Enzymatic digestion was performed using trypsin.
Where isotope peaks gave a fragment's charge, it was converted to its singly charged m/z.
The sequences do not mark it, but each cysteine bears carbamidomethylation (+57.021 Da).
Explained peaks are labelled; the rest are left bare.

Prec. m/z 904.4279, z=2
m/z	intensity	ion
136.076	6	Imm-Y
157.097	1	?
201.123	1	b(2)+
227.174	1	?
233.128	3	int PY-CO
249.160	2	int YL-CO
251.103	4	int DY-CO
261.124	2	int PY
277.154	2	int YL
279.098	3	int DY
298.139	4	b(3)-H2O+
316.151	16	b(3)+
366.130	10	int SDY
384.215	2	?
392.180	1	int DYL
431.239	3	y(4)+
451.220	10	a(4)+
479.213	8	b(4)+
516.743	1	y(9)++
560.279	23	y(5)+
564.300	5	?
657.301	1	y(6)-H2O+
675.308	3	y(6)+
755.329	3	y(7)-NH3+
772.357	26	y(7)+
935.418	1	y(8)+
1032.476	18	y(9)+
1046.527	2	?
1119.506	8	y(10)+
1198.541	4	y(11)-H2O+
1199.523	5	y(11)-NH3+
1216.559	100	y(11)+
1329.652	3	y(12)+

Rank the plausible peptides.
LSDYLPSPYPN[+0.9840]ENAAR (confident)

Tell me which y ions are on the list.
y4, y5, y6, y7, y8, y9, y10, y11 and y12.

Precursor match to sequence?
The m/z calculates to 904.4285, so the error is -0.7 ppm.